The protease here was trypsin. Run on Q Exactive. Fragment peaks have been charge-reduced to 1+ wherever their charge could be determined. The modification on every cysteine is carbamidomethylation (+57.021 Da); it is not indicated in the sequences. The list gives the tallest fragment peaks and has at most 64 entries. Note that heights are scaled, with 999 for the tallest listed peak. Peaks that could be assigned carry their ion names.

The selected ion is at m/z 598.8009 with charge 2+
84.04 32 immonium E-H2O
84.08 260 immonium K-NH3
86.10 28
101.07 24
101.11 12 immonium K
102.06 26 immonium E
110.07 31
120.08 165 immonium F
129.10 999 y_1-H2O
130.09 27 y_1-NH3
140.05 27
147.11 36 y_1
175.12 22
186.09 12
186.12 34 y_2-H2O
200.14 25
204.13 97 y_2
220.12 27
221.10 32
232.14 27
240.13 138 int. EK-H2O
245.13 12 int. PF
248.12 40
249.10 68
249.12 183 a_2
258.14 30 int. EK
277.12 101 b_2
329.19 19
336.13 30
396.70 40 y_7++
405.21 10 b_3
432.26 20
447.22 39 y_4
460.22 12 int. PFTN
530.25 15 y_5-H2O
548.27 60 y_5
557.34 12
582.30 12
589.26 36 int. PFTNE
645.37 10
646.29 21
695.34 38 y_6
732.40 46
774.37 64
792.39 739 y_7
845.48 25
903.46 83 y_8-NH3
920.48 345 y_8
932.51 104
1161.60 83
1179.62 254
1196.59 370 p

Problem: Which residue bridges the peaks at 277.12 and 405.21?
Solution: A gap of 128.09 fits lysine (K), residue mass 128.09.

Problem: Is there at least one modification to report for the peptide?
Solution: No modification to report.

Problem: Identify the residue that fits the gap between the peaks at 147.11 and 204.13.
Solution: The separation is 57.02, consistent with glycine (G) at residue mass 57.02.

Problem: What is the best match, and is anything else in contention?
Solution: FEKPFTNEGK
Match confidence: 99%

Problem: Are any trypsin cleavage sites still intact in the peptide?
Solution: Missed sites: 0.

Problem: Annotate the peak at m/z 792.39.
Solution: That peak, m/z 792.39, is y_7: the last 7 residues (PFTNEGK), charge 1+.